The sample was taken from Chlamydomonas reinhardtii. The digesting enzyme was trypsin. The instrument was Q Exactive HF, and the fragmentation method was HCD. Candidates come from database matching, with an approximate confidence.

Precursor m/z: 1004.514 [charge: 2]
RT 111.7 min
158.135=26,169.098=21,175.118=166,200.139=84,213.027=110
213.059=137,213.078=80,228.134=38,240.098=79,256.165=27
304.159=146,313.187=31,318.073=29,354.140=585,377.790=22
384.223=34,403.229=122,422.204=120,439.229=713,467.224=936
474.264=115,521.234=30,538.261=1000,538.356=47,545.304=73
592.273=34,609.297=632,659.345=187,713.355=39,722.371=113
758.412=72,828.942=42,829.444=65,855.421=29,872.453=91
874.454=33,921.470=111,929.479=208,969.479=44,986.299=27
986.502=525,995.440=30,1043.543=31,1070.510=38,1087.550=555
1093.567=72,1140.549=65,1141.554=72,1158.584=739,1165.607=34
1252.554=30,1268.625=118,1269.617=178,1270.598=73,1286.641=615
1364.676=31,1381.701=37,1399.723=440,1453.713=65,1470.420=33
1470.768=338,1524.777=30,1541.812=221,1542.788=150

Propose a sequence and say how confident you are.
[-17.0265]-QQNIAALQATGGNVNAAVER [99%]

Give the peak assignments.
175.118 [y1] | 304.159 [y2] | 403.229 [y3] | 474.264 [y4] | 545.304 [y5] | 659.345 [y6] | 758.412 [y7] | 872.453 [y8] | 929.479 [y9] | 986.502 [y10] | 1087.550 [y11] | 1158.584 [y12] | 1286.641 [y13] | 1399.723 [y14] | 1470.768 [y15] | 1541.812 [y16] | 240.098 [b2] | 354.140 [b3] | 467.224 [b4] | 538.261 [b5] | 609.297 [b6] | 921.470 [b9] | 855.421 [y8-NH3] | 969.479 [y10-NH3] | 1070.510 [y11-NH3] | 1141.554 [y12-NH3] | 1268.625 [y13-H2O] | 1269.617 [y13-NH3] | 1381.701 [y14-H2O] | 1524.777 [y16-NH3] | 521.234 [b5-NH3] | 592.273 [b6-NH3] | 439.229 [a4] | 200.139 [int(NI-CO)] | 228.134 [int(NI)] | 256.165 [int(IAA)] | 313.187 [int(ALQ)] | 384.223 [int(AALQ)]

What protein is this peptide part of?
Ubiquilin (CHLRE_15g637100v5, A0A2K3CWJ7), residues 602 to 621.

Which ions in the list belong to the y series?
y1, y2, y3, y4, y5, y6, y7, y8, y9, y10, y11, y12, y13, y14, y15 and y16.

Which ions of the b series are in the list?
b2, b3, b4, b5, b6 and b9.